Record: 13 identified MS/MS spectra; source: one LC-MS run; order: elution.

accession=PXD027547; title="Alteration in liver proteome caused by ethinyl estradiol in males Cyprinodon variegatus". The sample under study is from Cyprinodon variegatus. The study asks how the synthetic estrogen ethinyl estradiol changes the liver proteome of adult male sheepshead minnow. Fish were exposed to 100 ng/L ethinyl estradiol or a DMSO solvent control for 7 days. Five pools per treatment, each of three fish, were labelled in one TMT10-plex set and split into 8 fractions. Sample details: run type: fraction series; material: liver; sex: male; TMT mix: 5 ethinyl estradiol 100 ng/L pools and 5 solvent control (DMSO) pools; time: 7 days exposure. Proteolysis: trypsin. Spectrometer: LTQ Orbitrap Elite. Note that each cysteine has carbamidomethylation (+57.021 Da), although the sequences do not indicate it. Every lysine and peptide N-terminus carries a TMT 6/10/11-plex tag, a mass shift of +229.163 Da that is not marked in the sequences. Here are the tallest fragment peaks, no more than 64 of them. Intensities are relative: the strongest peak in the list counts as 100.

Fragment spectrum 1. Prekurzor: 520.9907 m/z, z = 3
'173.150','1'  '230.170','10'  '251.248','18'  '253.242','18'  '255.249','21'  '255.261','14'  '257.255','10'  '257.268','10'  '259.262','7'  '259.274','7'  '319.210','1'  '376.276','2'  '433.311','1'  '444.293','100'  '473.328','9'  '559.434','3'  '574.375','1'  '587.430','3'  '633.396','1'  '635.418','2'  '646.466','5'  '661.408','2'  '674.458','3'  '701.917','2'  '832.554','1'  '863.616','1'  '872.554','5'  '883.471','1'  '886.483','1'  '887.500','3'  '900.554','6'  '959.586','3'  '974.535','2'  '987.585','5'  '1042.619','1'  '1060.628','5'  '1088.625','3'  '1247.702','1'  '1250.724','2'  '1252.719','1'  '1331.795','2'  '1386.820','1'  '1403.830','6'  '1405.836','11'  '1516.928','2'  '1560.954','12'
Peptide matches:
* KSPESTPK, probability 0.90
Source protein: Nucleophosmin (A0A3Q2E6E7)
Protein positions: 192-199
Observed mass: 1559.950 Da
Order not shown by the fragments: P3-E4
Matched peaks:
m/z 1560.954: precursor
m/z 230.170: intact tag
m/z 473.328: y2
m/z 900.554: b4
m/z 646.466: a2
m/z 872.554: a4
m/z 987.585: b5
m/z 887.500: y6
m/z 559.434: a1
m/z 587.430: b1
m/z 1088.625: b6
m/z 959.586: a5
m/z 674.458: b2
m/z 376.276: y1
m/z 661.408: y4
m/z 974.535: y7
m/z 574.375: y3

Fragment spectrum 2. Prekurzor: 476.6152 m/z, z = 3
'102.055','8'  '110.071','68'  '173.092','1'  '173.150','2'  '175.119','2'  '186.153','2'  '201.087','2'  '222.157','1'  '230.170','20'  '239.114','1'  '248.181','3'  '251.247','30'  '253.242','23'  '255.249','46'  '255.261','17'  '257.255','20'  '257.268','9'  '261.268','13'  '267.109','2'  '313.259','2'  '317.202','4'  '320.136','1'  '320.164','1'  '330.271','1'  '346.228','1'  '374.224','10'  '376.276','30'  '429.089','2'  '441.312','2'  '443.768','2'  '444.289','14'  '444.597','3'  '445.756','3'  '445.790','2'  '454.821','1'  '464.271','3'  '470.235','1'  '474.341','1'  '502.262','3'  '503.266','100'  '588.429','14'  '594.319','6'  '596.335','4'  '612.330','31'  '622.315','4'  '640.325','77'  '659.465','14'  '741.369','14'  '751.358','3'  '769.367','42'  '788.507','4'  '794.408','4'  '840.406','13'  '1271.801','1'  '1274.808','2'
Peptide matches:
* SGEHEAIVK, probability 0.99
Source protein: Histamine N-methyltransferase (A0A3Q2DCM0)
Protein positions: 25-33
Observed mass: 1426.824 Da
Order not shown by the fragments: I7-V8
Matched peaks:
m/z 503.266: b3
m/z 640.325: b4
m/z 110.071: immonium H
m/z 769.367: b5
m/z 612.330: a4
m/z 376.276: y1
m/z 230.170: intact tag
m/z 588.429: y3
m/z 659.465: y4
m/z 741.369: a5
m/z 840.406: b6
m/z 374.224: b2
m/z 102.055: immonium E
m/z 788.507: y5
m/z 317.202: b1
m/z 622.315: b4-H2O
m/z 751.358: b5-H2O
m/z 267.109: internal EH
m/z 201.087: internal EA
m/z 239.114: internal EH-CO
m/z 346.228: a2
m/z 173.092: internal EA-CO

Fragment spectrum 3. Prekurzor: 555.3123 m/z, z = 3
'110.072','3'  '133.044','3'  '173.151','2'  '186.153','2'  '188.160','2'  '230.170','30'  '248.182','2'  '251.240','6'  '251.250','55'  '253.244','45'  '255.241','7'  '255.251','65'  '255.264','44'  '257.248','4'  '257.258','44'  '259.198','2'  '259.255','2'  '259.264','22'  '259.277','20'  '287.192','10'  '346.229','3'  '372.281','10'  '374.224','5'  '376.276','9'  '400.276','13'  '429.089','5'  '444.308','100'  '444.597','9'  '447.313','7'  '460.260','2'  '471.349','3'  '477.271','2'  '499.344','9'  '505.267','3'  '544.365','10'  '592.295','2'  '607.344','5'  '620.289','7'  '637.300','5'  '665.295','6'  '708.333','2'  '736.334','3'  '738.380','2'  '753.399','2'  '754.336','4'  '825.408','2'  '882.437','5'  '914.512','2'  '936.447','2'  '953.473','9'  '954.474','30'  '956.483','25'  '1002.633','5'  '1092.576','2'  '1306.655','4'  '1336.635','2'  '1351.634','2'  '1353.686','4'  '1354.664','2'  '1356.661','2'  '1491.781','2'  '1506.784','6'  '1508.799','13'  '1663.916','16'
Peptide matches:
* ETCIGSSRPAK, probability 0.90
Source protein: Coatomer subunit beta' (A0A3Q2EGM5)
Protein positions: 813-823
Observed mass: 1662.915 Da
Order not shown by the fragments: E1-T2, I4-R8
Matched peaks:
m/z 230.170: intact tag
m/z 1663.916: precursor
m/z 544.365: y3
m/z 376.276: y1
m/z 447.313: y2
m/z 620.289: b3
m/z 133.044: immonium C(cam)
m/z 592.295: a3
m/z 460.260: b2

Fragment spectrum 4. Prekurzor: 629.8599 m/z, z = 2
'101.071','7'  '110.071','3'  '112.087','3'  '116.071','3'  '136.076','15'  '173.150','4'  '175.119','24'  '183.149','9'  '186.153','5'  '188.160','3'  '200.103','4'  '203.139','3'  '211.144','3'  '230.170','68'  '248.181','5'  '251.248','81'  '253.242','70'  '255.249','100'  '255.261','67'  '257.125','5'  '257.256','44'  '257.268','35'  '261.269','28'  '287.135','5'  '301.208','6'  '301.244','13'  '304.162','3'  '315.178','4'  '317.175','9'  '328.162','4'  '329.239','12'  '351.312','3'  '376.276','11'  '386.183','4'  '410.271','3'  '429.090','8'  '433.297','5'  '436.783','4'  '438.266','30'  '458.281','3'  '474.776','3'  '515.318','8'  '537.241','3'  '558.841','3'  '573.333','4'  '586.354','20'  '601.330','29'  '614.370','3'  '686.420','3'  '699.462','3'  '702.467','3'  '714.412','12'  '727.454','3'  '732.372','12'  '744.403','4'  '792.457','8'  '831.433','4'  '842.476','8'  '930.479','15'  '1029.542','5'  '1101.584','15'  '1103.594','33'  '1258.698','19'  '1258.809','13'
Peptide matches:
* VWAQQIER, probability 0.90
Source protein: Protein odr-4 homolog (A0A3Q2EBJ9)
Protein positions: 202-209
Observed mass: 1257.705 Da
Order not shown by the fragments: none
Matched peaks:
m/z 230.170: intact tag
m/z 175.119: y1
m/z 586.354: b3
m/z 930.479: y7
m/z 301.244: a1
m/z 714.412: b4
m/z 329.239: b1
m/z 842.476: b5
m/z 515.318: b2
m/z 101.071: immonium Q
m/z 287.135: y2-NH3
m/z 744.403: y6
m/z 686.420: a4
m/z 304.162: y2
m/z 112.087: immonium R-NH3

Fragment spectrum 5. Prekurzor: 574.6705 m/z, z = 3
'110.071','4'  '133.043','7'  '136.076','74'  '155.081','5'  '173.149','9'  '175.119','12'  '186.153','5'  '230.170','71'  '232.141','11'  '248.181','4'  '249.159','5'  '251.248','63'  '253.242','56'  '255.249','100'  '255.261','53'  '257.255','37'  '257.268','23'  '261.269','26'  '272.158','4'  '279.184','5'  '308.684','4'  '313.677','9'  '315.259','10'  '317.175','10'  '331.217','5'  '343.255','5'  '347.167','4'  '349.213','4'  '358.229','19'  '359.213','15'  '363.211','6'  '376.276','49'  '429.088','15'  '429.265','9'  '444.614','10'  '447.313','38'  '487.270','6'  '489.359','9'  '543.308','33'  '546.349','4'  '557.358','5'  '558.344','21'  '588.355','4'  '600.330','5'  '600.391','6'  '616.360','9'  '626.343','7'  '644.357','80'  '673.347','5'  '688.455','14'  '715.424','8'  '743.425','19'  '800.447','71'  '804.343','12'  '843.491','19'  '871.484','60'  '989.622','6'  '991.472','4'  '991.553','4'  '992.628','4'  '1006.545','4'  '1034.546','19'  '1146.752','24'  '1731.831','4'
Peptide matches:
* QANTVGAYIQAK, probability 0.99
Source protein: Actinin alpha 4 (A0A3Q2DD20)
Protein positions: 644-655
Observed mass: 1720.990 Da
Order not shown by the fragments: I9-Q10
Matched peaks:
m/z 644.357: b4
m/z 136.076: immonium Y
m/z 800.447: b6
m/z 230.170: intact tag
m/z 871.484: b7
m/z 376.276: y1
m/z 447.313: y2
m/z 543.308: b3
m/z 558.344: y3-NH3
m/z 843.491: a7
m/z 1034.546: b8
m/z 743.425: b5
m/z 358.229: b1
m/z 688.455: y4
m/z 616.360: a4
m/z 429.265: b2
m/z 626.343: b4-H2O
m/z 557.358: y3-H2O
m/z 1006.545: a8

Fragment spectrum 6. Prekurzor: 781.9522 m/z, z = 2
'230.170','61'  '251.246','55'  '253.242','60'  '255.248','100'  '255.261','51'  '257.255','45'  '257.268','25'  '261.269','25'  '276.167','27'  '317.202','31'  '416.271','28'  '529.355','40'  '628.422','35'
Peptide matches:
* SVLVIGTTGTETR, probability 0.90
Observed mass: 1561.890 Da
Order not shown by the fragments: I5-E11, T12-R13
Matched peaks:
m/z 230.170: intact tag
m/z 529.355: b3
m/z 628.422: b4
m/z 317.202: b1
m/z 416.271: b2
m/z 276.167: y2

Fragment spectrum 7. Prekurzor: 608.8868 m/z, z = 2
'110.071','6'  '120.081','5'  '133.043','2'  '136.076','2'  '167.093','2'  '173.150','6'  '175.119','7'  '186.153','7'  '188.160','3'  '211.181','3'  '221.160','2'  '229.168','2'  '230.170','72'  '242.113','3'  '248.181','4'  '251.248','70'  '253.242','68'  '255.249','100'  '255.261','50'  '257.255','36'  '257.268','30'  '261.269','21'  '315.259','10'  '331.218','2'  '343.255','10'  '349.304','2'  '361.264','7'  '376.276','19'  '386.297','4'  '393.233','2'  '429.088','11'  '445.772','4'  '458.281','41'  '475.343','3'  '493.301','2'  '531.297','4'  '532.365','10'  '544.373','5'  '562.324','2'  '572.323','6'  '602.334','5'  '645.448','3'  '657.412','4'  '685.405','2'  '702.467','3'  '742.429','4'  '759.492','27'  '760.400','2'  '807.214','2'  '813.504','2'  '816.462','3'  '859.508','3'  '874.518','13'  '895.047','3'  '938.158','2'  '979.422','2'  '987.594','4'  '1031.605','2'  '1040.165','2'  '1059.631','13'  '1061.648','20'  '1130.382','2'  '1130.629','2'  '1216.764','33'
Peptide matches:
* LDNLGVK, probability 0.99
Source protein: Sacsin molecular chaperone (A0A3Q2DZS4)
Protein positions: 4135-4141
Observed mass: 1215.759 Da
Order not shown by the fragments: none
Matched peaks:
m/z 230.170: intact tag
m/z 458.281: b2
m/z 1216.764: precursor
m/z 759.492: y5
m/z 376.276: y1
m/z 874.518: y6
m/z 343.255: b1
m/z 315.259: a1
m/z 532.365: y3
m/z 572.323: b3
m/z 742.429: b5
m/z 657.412: a4
m/z 475.343: y2
m/z 645.448: y4
m/z 685.405: b4

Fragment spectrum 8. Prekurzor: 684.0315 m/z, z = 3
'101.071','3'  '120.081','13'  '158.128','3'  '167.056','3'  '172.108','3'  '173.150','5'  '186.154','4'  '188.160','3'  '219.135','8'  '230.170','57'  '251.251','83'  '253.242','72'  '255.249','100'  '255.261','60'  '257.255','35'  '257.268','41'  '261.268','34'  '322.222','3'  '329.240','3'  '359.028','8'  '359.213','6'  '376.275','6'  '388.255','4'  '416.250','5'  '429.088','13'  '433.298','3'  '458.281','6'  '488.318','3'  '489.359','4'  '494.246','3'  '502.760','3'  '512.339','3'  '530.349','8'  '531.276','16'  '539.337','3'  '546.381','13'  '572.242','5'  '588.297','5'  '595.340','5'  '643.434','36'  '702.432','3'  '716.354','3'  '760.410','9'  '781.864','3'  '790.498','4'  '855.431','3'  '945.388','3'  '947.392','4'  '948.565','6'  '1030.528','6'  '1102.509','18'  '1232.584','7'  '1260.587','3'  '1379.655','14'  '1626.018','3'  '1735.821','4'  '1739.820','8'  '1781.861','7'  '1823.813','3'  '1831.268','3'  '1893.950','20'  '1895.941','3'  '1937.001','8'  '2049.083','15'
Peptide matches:
* WDGQRDDGTFPGKI, probability 0.99
Source protein: Cytochrome c oxidase subunit (A0A3Q2DLF7)
Protein positions: 73-86
Observed mass: 2049.073 Da
Order not shown by the fragments: R5-D6, G8-T9, K13-I14
Matched peaks:
m/z 230.170: intact tag
m/z 643.434: y4
m/z 1102.509: b7
m/z 531.276: b2
m/z 120.081: immonium F
m/z 546.381: y3
m/z 760.410: y12²⁺
m/z 1232.584: a9
m/z 948.565: y7
m/z 416.250: b1
m/z 588.297: b3
m/z 790.498: y5
m/z 388.255: a1
m/z 489.359: y2
m/z 1260.587: b9
m/z 101.071: immonium Q
m/z 494.246: b6²⁺
m/z 855.431: b5-NH3
m/z 322.222: y4²⁺
m/z 716.354: b4

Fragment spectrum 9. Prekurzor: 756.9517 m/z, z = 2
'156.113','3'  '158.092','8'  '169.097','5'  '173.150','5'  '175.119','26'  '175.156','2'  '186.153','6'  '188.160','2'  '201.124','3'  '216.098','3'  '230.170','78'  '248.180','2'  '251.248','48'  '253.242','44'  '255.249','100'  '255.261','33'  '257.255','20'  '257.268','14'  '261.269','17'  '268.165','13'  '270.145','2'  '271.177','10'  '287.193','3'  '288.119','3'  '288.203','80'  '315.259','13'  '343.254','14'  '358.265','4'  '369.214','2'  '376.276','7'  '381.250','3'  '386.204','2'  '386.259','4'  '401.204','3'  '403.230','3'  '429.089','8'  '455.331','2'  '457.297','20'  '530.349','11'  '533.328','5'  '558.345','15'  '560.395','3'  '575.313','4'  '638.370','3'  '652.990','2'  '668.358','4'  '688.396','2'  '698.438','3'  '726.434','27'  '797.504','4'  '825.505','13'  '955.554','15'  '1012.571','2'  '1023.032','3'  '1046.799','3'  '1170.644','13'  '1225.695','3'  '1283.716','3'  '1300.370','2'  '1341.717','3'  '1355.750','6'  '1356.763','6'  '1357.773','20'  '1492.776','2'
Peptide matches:
* INTPAVLTADLR, probability 0.99
Source protein: Electron transfer flavoprotein subunit beta (A0A3Q2DAM2)
Protein positions: 174-185
Observed mass: 1511.889 Da
Order not shown by the fragments: P4-A5, T8-A9
Matched peaks:
m/z 288.203: y2
m/z 230.170: intact tag
m/z 726.434: b5
m/z 175.119: y1
m/z 457.297: b2
m/z 955.554: y9
m/z 558.345: b3
m/z 343.254: b1
m/z 825.505: b6
m/z 1170.644: y11
m/z 315.259: a1
m/z 268.165: internal PAV
m/z 530.349: a3
m/z 271.177: y2-NH3
m/z 158.092: y1-NH3
m/z 797.504: a6
m/z 575.313: y5
m/z 1225.695: b10
m/z 698.438: a5
m/z 288.119: internal TAD
m/z 381.250: internal PAVL
m/z 638.370: b4-NH3
m/z 401.204: internal LTAD
m/z 403.230: y3
m/z 369.214: internal TPAV
m/z 270.145: internal TPA
m/z 386.204: y3-NH3
m/z 688.396: y6

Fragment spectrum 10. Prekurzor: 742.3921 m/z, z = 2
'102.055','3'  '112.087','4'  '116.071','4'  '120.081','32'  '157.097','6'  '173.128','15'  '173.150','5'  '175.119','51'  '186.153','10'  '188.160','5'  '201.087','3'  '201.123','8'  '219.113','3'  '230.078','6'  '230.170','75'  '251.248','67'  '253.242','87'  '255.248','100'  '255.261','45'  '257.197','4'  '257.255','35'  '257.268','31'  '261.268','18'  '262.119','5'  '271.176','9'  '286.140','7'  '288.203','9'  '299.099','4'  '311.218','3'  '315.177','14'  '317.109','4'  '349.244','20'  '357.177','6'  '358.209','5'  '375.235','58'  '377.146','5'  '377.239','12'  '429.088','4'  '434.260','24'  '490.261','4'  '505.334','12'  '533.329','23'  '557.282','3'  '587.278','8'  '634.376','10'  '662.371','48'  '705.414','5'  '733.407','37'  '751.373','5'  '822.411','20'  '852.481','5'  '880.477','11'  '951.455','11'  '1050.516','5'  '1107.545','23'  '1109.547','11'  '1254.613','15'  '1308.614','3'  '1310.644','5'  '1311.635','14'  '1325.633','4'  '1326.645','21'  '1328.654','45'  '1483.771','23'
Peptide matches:
* FGVEAFNDSLR, probability 0.99
Source protein: Retinol dehydrogenase 7-like (A0A3Q2CP54)
Protein positions: 181-191
Observed mass: 1482.770 Da
Order not shown by the fragments: none
Matched peaks:
m/z 230.170: intact tag
m/z 375.235: y3
m/z 175.119: y1
m/z 662.371: b4
m/z 733.407: b5
m/z 120.081: immonium F
m/z 434.260: b2
m/z 1483.771: precursor
m/z 533.329: b3
m/z 1107.545: y10
m/z 822.411: y7
m/z 349.244: a1
m/z 505.334: a3
m/z 377.239: b1
m/z 880.477: b6
m/z 951.455: y8
m/z 1109.547: b8
m/z 634.376: a4
m/z 288.203: y2
m/z 271.176: y2-NH3
m/z 587.278: y5-NH3
m/z 286.140: internal GVE
m/z 357.177: internal GVEA
m/z 852.481: a6
m/z 705.414: a5
m/z 751.373: y6
m/z 377.146: internal FND
m/z 358.209: y3-NH3
m/z 1050.516: y9
m/z 490.261: y4
m/z 112.087: immonium R-NH3
m/z 317.109: internal NDS
m/z 299.099: internal NDS-H2O
m/z 102.055: immonium E

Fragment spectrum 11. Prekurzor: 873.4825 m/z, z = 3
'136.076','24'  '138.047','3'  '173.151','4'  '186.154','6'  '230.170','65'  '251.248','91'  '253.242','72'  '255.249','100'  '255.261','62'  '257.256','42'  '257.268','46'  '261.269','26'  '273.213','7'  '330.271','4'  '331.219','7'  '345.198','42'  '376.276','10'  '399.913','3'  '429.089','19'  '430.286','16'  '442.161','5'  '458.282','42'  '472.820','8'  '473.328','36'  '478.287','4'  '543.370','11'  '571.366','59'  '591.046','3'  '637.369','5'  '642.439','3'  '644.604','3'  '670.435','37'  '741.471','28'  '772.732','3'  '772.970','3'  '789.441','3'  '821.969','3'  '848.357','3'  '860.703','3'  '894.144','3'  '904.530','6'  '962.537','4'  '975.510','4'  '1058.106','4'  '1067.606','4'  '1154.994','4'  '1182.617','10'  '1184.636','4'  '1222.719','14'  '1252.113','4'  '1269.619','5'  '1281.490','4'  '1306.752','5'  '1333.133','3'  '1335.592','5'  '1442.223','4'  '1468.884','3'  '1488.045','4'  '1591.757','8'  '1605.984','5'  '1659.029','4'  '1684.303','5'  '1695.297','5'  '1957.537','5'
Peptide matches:
* DLLVAYYDVDYDKNPK, probability 0.99
Observed mass: 2617.426 Da
Order not shown by the fragments: V9-D10, Y11-D12, K13-N14
Matched peaks:
m/z 230.170: intact tag
m/z 571.366: b3
m/z 345.198: b1
m/z 458.282: b2
m/z 670.435: b4
m/z 473.328: y2
m/z 741.471: b5
m/z 136.076: immonium Y
m/z 430.286: a2
m/z 1222.719: y6
m/z 543.370: a3
m/z 1182.617: b8
m/z 376.276: y1
m/z 472.820: y4²⁺
m/z 904.530: b6
m/z 442.161: internal YYD
m/z 1067.606: b7
m/z 642.439: a4

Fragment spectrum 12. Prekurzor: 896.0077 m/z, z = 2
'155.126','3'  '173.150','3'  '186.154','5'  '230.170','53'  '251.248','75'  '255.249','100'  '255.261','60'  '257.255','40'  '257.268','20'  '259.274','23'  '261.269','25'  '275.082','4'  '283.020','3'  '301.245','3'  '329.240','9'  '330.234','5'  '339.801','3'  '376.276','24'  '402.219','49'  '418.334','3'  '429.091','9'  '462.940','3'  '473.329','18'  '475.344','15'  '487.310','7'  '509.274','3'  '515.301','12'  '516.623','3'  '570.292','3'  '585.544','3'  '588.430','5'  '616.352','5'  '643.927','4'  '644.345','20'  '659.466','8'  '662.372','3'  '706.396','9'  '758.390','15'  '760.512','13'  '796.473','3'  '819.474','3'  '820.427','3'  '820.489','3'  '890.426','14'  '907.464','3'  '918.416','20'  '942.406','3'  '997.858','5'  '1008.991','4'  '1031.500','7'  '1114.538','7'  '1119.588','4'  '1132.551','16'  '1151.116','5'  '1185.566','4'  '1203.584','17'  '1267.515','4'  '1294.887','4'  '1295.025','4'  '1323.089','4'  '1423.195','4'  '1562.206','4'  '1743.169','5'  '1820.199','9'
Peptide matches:
* GDIENCLTAIVK, probability 0.99
Source protein: Annexin (A0A3Q2CCN7)
Protein positions: 248-259
Observed mass: 1790.001 Da
Order not shown by the fragments: G1-D2
Matched peaks:
m/z 230.170: intact tag
m/z 402.219: b2
m/z 376.276: y1
m/z 644.345: b4
m/z 918.416: b6
m/z 1203.584: b9
m/z 1132.551: b8
m/z 475.344: y2
m/z 758.390: b5
m/z 890.426: a6
m/z 760.512: y5
m/z 515.301: b3
m/z 659.466: y4
m/z 1031.500: b7
m/z 487.310: a3
m/z 1114.538: b8-H2O
m/z 616.352: a4
m/z 588.430: y3

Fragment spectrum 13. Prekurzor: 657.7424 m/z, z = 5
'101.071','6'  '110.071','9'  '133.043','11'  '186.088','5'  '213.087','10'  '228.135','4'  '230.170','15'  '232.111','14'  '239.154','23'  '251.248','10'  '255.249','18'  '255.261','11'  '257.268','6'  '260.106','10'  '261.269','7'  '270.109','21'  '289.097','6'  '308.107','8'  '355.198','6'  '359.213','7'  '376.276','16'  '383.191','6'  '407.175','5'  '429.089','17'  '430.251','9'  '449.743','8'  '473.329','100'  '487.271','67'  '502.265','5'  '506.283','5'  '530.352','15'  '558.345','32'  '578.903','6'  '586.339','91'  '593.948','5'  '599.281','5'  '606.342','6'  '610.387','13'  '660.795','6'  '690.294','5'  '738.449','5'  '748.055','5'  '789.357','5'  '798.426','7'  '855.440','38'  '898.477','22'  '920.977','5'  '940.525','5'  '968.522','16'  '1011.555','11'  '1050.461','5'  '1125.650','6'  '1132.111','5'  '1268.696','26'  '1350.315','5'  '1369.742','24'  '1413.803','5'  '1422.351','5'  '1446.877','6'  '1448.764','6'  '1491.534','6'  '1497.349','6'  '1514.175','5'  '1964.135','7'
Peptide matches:
* EAGVPDGLFCVVQGGAETGSLLCQHPK, probability 0.99
Source protein: Aldehyde dehydrogenase 9 family, member A1a, tandem duplicate 2 (A0A3Q2CWT6)
Protein positions: 209-235
Observed mass: 3283.676 Da
Order not shown by the fragments: P5-D6, F9-E17, S20-L21
Matched peaks:
m/z 473.329: y2
m/z 586.339: b4
m/z 487.271: b3
m/z 855.440: b7
m/z 558.345: a4
m/z 1268.696: y9
m/z 1369.742: y10
m/z 898.477: y5
m/z 270.109: internal PDG
m/z 968.522: b8
m/z 376.276: y1
m/z 230.170: intact tag
m/z 232.111: internal CV-CO
m/z 610.387: y3
m/z 133.043: immonium C(cam)
m/z 1011.555: y6
m/z 213.087: internal PD
m/z 260.106: internal CV
m/z 430.251: b2
m/z 110.071: immonium H
m/z 308.107: internal FC
m/z 449.743: y5²⁺
m/z 798.426: b6
m/z 359.213: b1
m/z 101.071: immonium Q
m/z 606.342: y8²⁺
m/z 289.097: internal CQ
m/z 383.191: internal PDGL
m/z 407.175: internal FCV
m/z 186.088: internal QG
m/z 690.294: internal PDGLFC
m/z 940.525: a8
m/z 506.283: y6²⁺
m/z 738.449: y4
m/z 228.135: internal VQ